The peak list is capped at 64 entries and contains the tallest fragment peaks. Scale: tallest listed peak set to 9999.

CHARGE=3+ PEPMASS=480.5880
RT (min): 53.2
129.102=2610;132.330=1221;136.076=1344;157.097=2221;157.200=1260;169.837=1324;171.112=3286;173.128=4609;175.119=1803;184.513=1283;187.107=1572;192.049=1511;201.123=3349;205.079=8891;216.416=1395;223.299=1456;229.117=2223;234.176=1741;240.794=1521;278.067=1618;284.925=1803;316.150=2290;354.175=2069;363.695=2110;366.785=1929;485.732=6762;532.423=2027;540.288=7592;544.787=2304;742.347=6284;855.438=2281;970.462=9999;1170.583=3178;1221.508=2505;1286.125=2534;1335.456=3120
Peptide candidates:
- LGVSIDLSDHVER [0.99]
Mods: none | Molecular formula: C61H102N18O22 | Backbone bonds with an ion: 7 of 12 | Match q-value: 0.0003 | From protein: Electron transporter RnfB (THSYN_26760, A0A2K8UHE0) | Organism: Candidatus Thiodictyon | Order not shown by the fragments: L1-G2, S4-I5, S8-D9, H10-E12
Ion assignments:
171.11 b2
175.12 y1
316.15 internal SID
485.73 y8++
540.29 y4
742.35 y6
855.44 y7
970.46 y8
1170.58 y10

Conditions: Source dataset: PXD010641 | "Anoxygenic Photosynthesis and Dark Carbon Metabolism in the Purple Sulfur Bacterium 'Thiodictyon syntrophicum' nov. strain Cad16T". Organism(s): Candidatus Thiodictyon syntrophicum str. Cad16. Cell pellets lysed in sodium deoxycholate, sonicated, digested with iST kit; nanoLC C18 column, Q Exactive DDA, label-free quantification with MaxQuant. Sample conditions: strain: Cad16T; genome: GCA_002813775.1; material: cells from in situ dialysis bag culture; medium: autotrophic Pfennig's medium II; setting: Lake Cadagno chemocline, in situ. The protease used was trypsin. Which instrument and fragmentation? Q Exactive and HCD.